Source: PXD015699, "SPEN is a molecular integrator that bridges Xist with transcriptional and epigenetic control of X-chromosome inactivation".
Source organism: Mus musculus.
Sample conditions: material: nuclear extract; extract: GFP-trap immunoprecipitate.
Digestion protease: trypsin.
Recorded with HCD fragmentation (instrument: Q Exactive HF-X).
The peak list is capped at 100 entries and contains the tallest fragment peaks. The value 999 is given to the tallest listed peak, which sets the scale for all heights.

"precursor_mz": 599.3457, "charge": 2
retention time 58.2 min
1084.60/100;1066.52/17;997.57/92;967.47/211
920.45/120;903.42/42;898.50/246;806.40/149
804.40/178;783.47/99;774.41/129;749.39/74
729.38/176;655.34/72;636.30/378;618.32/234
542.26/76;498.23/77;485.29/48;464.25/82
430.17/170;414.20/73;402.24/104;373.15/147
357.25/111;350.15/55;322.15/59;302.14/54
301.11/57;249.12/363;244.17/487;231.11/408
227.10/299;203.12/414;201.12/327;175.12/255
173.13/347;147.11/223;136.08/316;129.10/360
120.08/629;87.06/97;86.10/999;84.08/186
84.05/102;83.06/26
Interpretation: LSVDANLQIPK (prob. 99%)
Modified residues: none; Formula: C53H92N14O17; Error: +0.3 ppm; Intensity explained: 42%; Backbone bonds with an ion: 7 of 10; From protein: Pre-mRNA cleavage complex 2 protein Pcf11 (Pcf11, G3X9Z4); Location: 644-654; Taxon: Mus musculus; Order not fixed by the main ion series: A5-Q8
Assignments: 86.10 -> L/I immonium, 244.17 -> y2+, 129.10 -> y1-H2O+, 173.13 -> a2+, 201.12 -> b2+, 898.50 -> y8+, 147.11 -> y1+, 84.08 -> K-NH3 immonium, 357.25 -> y3+, 84.05 -> Q-NH3 immonium, 1084.60 -> y10+, 783.47 -> y7+, 87.06 -> N immonium, 997.57 -> y9+, 414.20 -> internal-DANL, 301.11 -> internal-DAN